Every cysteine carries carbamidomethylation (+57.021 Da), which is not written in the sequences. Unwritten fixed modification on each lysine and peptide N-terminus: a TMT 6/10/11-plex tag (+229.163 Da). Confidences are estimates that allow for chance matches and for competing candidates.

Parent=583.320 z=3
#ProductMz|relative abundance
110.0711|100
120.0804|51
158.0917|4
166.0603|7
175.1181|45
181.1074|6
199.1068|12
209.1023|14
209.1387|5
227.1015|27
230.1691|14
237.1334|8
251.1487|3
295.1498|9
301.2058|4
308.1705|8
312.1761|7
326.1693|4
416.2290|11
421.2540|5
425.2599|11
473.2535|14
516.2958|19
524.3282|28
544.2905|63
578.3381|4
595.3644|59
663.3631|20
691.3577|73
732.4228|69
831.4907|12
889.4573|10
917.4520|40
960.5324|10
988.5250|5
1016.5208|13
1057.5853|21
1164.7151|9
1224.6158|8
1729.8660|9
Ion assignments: {"y1": 175.1181, "y2": 312.1761, "y3": 425.2599, "y4": 524.3282, "y5": 595.3644, "y6": 732.4228, "y7": 831.4907, "y8": 960.5324, "y9": 1057.5853, "b1": 301.2058, "b2": 416.2290, "b3": 473.2535, "b4": 544.2905, "b5": 691.3577, "b7": 917.4520, "b8": 1016.5208, "b10": 1224.6158, "y1-NH3": 158.0917, "y2-NH3": 295.1498, "y5-NH3": 578.3381, "a4": 516.2958, "a5": 663.3631, "a7": 889.4573, "a8": 988.5250, "int(HA-CO)": 181.1074, "int(PE-CO)": 199.1068, "int(HA)": 209.1023, "int(VH-CO)": 209.1387, "int(PE)": 227.1015, "int(VH)": 237.1334, "int(IH)": 251.1487, "int(VHA)": 308.1705, "int(PEV)": 326.1693, "int(HAVI)": 421.2540, "H immonium": 110.0711, "F immonium": 120.0804, "whole tag": 230.1691}
ID: ADGAFPEVHAVIHR (almost certain)
Modified residues: only the fixed ones | Molecular formula: C76[13C]4H123N22[15N]O21 | Bonds covered: 13 of 13 | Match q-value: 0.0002 | Protein match: Complement component C3 (NvC3-1, B9X080) | Location: 1130-1143 | Observed mass: 1746.938 Da | Stretches of unproven order: none

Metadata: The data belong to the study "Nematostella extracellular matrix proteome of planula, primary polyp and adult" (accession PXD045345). Sample species: Nematostella vectensis. Sample conditions: material: decellularized mesoglea (extracellular matrix). The protease used was trypsin. Recorded on Q Exactive.